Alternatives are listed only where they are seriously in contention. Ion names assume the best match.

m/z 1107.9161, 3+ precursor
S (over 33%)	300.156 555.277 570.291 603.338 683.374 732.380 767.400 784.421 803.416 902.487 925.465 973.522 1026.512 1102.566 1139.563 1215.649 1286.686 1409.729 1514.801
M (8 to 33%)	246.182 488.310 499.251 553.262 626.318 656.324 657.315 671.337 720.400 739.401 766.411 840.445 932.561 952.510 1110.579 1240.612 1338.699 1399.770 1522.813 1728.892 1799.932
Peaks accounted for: 246.182 [y2], 488.310 [y4], 603.338 [y5], 732.380 [y6], 803.416 [y7], 902.487 [y8], 973.522 [y9], 1102.566 [y10], 1215.649 [y11], 1286.686 [y12], 1399.770 [y13], 1514.801 [y14], 1728.892 [y16], 1799.932 [y17], 499.251 [b5], 570.291 [b6], 683.374 [b7], 784.421 [b8], 952.510 [b10], 1110.579 [b12], 1338.699 [b14], 1409.729 [b15], 1522.813 [b16], 553.262 [b6-NH3], 766.411 [b8-H2O], 767.400 [b8-NH3], 300.156 [int(ALD)], 555.277 [int(PAGTLD)]
Possible sequences: {"QAALDAITPAGTLDALADVDLAIEAVAEDLEVK": "almost certain"}
Theoretical neutral mass: 3320.7239 Da; Explained intensity: 78%; Bonds covered: 22 of 32; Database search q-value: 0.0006; Protein's organism: Streptomyces rimosus; Order not fixed by the main ion series: Q1-D5, P9-A10, G11-T12, L13-D14, D18-V19, L30-E31, V32-K33

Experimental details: The analysed material came from Streptomyces rimosus subsp. rimosus. Recorded for this sample: material: cells. Proteins were proteolysed with trypsin. Acquired on Q Exactive HF. Note that fragments of known charge are reported as if singly charged.